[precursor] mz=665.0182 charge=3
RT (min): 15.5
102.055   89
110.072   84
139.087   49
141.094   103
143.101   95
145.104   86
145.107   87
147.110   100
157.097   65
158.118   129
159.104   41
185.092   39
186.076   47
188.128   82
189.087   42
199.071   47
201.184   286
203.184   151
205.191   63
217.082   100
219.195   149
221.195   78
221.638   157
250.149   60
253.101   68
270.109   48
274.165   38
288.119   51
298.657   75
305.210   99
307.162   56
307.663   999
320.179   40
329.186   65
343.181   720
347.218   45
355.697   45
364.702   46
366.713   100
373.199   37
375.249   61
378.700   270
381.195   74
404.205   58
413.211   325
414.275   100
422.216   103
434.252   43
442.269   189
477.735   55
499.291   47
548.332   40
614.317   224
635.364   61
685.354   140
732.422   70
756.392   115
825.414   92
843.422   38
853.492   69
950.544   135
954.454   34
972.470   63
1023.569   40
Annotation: 307.663 (b3²⁺), 343.181 (b4²⁺), 413.211 (b6-H2O²⁺), 378.700 (b5²⁺), 614.317 (b3), 442.269 (b1), 221.638 (b1²⁺), 685.354 (b4), 950.544 (y6), 756.392 (b5), 422.216 (b6²⁺), 414.275 (a1), 217.082 (int. SE), 305.210 (whole tag), 825.414 (b6-H2O), 102.055 (immonium E), 110.072 (immonium H), 298.657 (b3-H2O²⁺), 732.422 (int. PSK(itraq8)D), 853.492 (y5), 157.097 (int. PS-CO), 972.470 (b7), 635.364 (int. SK(itraq8)D), 250.149 (b2²⁺), 477.735 (b7-H2O²⁺), 288.119 (int. ASE), 270.109 (int. ASE-H2O), 199.071 (int. SE-H2O), 499.291 (b2), 189.087 (int. SE-CO), 548.332 (int. K(itraq8)D), 185.092 (int. PS), 843.422 (b6), 954.454 (b7-H2O)
Top hit: (itraq8)-HGDAASEAPSK(itraq8)DTV (secure, 99%)
PTMs: an iTRAQ 8-plex tag on the N-terminus and an iTRAQ 8-plex tag on K11 | Chemical formula: C70[13C]14H137N23[15N]2O30 | Calculated mass: 1992.0374 Da | Precursor error: -2.3 ppm | Share of listed intensity explained: 67% | Cleavages seen: 9 of 13 | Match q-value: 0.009 | Specificity: one end was not made by the enzyme | Stretches of unproven order: S10-V14

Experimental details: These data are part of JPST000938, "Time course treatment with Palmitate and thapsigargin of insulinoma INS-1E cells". Material from Rattus rattus was analysed. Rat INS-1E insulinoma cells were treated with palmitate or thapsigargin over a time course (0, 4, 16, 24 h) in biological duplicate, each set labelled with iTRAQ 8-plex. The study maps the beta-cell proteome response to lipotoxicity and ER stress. Sample conditions: material: INS-1E insulinoma cells; strain: INS-1E. Digestion enzyme: trypsin. Tandem mass spectra were obtained on LTQ Orbitrap Velos by means of HCD fragmentation.